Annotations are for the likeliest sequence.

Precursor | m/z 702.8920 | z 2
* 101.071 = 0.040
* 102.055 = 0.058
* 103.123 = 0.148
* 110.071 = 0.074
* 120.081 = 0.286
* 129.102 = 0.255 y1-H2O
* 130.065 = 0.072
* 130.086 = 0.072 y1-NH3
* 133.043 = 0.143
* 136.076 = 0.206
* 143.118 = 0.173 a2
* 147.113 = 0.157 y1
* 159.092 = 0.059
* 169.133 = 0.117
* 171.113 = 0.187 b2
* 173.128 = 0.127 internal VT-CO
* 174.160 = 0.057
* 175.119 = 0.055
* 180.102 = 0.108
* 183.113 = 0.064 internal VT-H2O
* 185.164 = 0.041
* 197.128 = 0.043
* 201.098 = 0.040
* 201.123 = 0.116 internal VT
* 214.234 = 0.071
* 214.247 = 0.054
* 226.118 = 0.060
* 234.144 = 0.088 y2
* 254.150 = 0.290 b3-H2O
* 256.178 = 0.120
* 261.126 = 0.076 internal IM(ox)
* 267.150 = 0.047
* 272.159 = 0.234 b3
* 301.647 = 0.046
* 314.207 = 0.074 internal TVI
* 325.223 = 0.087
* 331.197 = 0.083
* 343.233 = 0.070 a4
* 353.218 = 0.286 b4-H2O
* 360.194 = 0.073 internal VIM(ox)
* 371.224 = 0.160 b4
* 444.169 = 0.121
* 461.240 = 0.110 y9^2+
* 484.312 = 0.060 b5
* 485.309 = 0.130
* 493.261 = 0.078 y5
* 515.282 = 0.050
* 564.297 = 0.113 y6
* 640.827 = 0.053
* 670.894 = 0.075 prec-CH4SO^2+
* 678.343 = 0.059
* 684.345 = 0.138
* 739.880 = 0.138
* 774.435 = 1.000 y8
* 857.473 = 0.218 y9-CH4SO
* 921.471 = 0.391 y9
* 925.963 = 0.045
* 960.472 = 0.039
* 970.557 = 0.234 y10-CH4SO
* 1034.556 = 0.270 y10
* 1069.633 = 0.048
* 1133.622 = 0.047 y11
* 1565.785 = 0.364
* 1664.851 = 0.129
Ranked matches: {"AVTVIM(ox)PIASTASK": "leaning, 70%", "AVTVIM(ox)PLASTASK": "doubtful, 30%"}
The sequence fits with Ile and with Leu.
Precursor neutral mass: 1403.769 Da

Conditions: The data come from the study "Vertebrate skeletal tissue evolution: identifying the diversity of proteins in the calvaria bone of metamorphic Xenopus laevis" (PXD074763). Organism: Xenopus laevis. Experimental condition: material: calvaria bone (frontoparietal); time: stage NF60 (metamorphic tadpole). Protease for the digest: trypsin. What were the spectra measured on? Q Exactive HF-X. The peak lists were processed by MaxQuant, which moves fragments of known charge to their 1+ m/z.